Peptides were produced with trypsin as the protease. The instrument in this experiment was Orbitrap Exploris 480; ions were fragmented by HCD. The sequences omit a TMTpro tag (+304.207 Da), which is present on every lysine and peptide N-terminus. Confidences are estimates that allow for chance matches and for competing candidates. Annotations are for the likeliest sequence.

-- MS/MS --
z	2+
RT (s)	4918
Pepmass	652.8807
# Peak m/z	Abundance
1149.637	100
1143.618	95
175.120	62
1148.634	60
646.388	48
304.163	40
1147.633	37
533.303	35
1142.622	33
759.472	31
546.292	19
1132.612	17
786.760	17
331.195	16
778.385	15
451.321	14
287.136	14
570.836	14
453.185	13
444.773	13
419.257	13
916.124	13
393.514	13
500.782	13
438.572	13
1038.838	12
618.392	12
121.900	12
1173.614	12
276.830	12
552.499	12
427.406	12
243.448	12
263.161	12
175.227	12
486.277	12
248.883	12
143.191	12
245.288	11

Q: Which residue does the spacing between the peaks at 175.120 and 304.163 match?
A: Observed 129.043, residue mass 129.043, matched to glutamate (E).

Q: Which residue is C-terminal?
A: Arginine (R).

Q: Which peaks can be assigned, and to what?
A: 175.120 [y1 +R], 304.163 [y2 +E], 546.292 [y4 +LE], 419.257 [b1 +N], 533.303 [b2 +N], 646.388 [b3 +L], 759.472 [b4 +I], 287.136 [y2-NH3], 618.392 [a3]

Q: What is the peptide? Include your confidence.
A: NNLILEER
Probability correct: 0.99

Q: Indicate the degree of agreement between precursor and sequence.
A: Theory gives m/z 652.8783; the error is then +3.7 ppm.

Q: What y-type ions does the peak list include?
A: y1, y2 and y4.